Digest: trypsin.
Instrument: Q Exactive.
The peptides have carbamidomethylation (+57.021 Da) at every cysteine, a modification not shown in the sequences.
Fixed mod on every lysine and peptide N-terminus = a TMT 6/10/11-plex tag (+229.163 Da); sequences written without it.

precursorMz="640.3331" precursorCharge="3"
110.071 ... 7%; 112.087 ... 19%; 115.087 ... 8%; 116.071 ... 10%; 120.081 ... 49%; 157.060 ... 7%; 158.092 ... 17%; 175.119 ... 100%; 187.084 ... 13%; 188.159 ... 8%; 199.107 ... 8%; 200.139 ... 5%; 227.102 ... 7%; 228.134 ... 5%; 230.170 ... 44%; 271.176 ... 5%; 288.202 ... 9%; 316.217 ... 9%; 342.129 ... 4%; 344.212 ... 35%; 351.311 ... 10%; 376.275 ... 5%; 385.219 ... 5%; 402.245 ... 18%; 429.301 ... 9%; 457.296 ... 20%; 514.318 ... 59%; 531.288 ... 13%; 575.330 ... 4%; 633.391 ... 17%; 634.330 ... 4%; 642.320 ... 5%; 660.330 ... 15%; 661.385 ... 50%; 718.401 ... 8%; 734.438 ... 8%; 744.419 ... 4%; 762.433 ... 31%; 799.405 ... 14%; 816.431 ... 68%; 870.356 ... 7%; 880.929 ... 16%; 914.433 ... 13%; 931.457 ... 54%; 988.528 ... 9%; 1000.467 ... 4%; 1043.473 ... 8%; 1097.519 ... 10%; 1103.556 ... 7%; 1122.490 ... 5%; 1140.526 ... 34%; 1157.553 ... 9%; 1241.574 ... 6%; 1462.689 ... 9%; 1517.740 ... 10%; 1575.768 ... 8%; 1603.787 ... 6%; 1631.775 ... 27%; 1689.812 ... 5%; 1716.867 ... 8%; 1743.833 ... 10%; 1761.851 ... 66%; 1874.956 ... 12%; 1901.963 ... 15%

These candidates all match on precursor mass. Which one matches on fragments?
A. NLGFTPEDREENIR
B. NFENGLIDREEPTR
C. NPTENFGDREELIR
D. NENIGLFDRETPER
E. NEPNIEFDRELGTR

Answer: A
The number of matched b and y ions is 19 for A, 3 for B, 5 for C, 3 for D and 3 for E.

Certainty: confident
Identified fragments: y1 (175.119), y2 (288.202), y3 (402.245), y4 (531.288), y5 (660.330), y6 (816.431), y7 (931.457), y9 (1157.553), y12 (1462.689), y13 (1575.768), b1 (344.212), b2 (457.296), b3 (514.318), b4 (661.385), b5 (762.433), b7 (988.528), b8 (1103.556), b11 (1517.740), b12 (1631.775), y1-NH3 (158.092), y2-NH3 (271.176), y3-NH3 (385.219), y5-H2O (642.320), y6-NH3 (799.405), y7-NH3 (914.433), y8-NH3 (1043.473), y9-NH3 (1140.526), y10-NH3 (1241.574), b5-H2O (744.419), a1 (316.217), a2 (429.301), a4 (633.391), a5 (734.438), a12 (1603.787), precursor-H2O+++ (634.330), int TP (199.107), int NI-CO (200.139), int PE (227.102), int NI (228.134), int PED (342.129), Imm-R-NH3 (112.087), Imm-F (120.081), whole tag (230.170)